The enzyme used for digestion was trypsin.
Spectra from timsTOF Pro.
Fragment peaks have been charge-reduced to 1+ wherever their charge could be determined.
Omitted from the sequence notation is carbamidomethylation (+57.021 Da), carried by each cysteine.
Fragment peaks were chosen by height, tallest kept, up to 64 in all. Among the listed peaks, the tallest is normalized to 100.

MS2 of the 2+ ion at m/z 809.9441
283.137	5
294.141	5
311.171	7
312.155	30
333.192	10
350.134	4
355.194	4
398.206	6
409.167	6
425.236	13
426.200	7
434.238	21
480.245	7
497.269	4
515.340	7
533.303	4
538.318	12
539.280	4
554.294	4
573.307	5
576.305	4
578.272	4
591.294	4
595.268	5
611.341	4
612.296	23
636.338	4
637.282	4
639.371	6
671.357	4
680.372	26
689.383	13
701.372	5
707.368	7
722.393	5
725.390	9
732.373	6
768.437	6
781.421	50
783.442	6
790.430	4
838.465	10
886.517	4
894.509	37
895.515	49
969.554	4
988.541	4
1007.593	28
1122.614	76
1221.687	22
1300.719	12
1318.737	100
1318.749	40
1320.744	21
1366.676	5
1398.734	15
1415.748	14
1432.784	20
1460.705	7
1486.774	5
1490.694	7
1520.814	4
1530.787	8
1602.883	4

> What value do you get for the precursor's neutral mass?
The expression (m/z − 1.00728) × 2 evaluates to 1617.874 Da.

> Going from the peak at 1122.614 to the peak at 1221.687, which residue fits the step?
Gap: 99.073 | Match: valine (V) | Residue mass: 99.068

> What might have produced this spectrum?
VSNPVDILTFVTWK
Confidence: 99%

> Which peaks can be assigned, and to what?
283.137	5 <b3-H2O+>
294.141	5 <n/a>
311.171	7 <int NPV>
312.155	30 <int PVD>
333.192	10 <y2+>
350.134	4 <n/a>
355.194	4 <n/a>
398.206	6 <b4+>
409.167	6 <n/a>
425.236	13 <int PVDI>
426.200	7 <int NPVD>
434.238	21 <y3+>
480.245	7 <b5-NH3+>
497.269	4 <b5+>
515.340	7 <n/a>
533.303	4 <y4+>
538.318	12 <n/a>
539.280	4 <n/a>
554.294	4 <n/a>
573.307	5 <n/a>
576.305	4 <n/a>
578.272	4 <n/a>
591.294	4 <n/a>
595.268	5 <b6-NH3+>
611.341	4 <y10++>
612.296	23 <b6+>
636.338	4 <n/a>
637.282	4 <n/a>
639.371	6 <int PVDILT>
671.357	4 <n/a>
680.372	26 <y5+>
689.383	13 <n/a>
701.372	5 <n/a>
707.368	7 <b7-H2O+>
722.393	5 <n/a>
725.390	9 <b7+>
732.373	6 <n/a>
768.437	6 <n/a>
781.421	50 <y6+>
783.442	6 <n/a>
790.430	4 <n/a>
838.465	10 <b8+>
886.517	4 <n/a>
894.509	37 <y7+>
895.515	49 <n/a>
969.554	4 <n/a>
988.541	4 <n/a>
1007.593	28 <y8+>
1122.614	76 <y9+>
1221.687	22 <y10+>
1300.719	12 <y11-H2O+>
1318.737	100 <y11+>
1318.749	40 <n/a>
1320.744	21 <n/a>
1366.676	5 <n/a>
1398.734	15 <n/a>
1415.748	14 <y12-NH3+>
1432.784	20 <y12+>
1460.705	7 <n/a>
1486.774	5 <n/a>
1490.694	7 <n/a>
1520.814	4 <n/a>
1530.787	8 <n/a>
1602.883	4 <n/a>

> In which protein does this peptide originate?
L-lactate dehydrogenase (Ldhal6b, Q8BVP2), residues 186 to 199.

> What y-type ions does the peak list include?
y2, y3, y4, y5, y6, y7, y8, y9, y10, y11 and y12.

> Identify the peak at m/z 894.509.
The peak at m/z 894.509 is y7+: the last 7 residues (LTFVTWK), charge 1+.